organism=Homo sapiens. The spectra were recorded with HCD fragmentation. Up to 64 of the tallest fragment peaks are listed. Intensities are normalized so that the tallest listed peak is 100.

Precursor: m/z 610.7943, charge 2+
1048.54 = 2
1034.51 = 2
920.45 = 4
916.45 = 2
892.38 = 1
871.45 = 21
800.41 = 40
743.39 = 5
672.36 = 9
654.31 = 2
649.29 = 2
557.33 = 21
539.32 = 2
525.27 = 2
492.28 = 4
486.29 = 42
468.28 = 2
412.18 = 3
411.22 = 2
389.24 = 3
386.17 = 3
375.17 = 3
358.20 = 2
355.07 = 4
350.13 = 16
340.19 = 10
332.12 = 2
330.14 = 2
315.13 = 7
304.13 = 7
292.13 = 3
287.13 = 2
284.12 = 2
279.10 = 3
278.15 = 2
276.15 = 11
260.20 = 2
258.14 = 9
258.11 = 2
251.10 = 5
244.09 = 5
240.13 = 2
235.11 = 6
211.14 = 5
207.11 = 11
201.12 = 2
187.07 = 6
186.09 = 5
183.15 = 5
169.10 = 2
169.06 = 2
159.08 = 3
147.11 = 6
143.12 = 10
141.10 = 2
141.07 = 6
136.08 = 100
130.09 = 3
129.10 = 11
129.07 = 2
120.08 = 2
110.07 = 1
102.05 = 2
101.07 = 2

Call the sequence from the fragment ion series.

The neutral mass calculated from the precursor m/z 610.7943 and charge 2+ is 1219.574 Da.

y series | from C-terminus | start H2O + H+ (19.018):
y1 147.11: +128.09 = K
y2 276.15: +129.04 = E
y3 389.24: +113.09 = L/I
y4 486.29: +97.05 = P
y5 557.33: +71.04 = A
y6 672.36: +115.03 = D
y7 743.39: +71.03 = A
y8 800.41: +57.02 = G
y9 871.45: +71.04 = A
y10 1034.51: +163.06 = Y
From the end of the y ladder to the whole peptide (MH+): 186.07 = a gap, perhaps W, or A + D, or E + G

b series (read from the N-terminus; start 1.007, a proton):
b 187.07: +186.06 = a gap, perhaps W, or A + D, or E + G
b 350.13: +163.06 = Y

Combined: [186.06]YAGADAPLEK. These steps give only the mass of each gap. Each L may be isoleucine.

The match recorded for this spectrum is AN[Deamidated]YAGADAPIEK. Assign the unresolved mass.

The gap of 186.06 is AN[Deamidated], calculated 186.064.
Whole peptide: calculated 1219.572 Da, measured 1219.574.

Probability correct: 0.99
Matched peaks:
147.11 → y1
276.15 → y2
389.24 → y3
486.29 → y4
557.33 → y5
672.36 → y6
743.39 → y7
800.41 → y8
871.45 → y9
1034.51 → y10
187.07 → b2
350.13 → b3
129.10 → y1-H2O
130.09 → y1-NH3
258.14 → y2-H2O
468.28 → y4-H2O
539.32 → y5-H2O
169.06 → b2-H2O
332.12 → b3-H2O
159.08 → a2
101.07 → int AG-CO
129.07 → int AG
141.10 → int AP-CO
169.10 → int AP
183.15 → int PI-CO
207.11 → int YA-CO
211.14 → int PI
235.11 → int YA
244.09 → int GAD
251.10 → int N[Deamidated]Y-CO
258.11 → int ADA
279.10 → int N[Deamidated]Y
284.12 → int DAP
292.13 → int YAG
315.13 → int AGAD
340.19 → int PIE
411.22 → int APIE
102.05 → E immonium
136.08 → Y immonium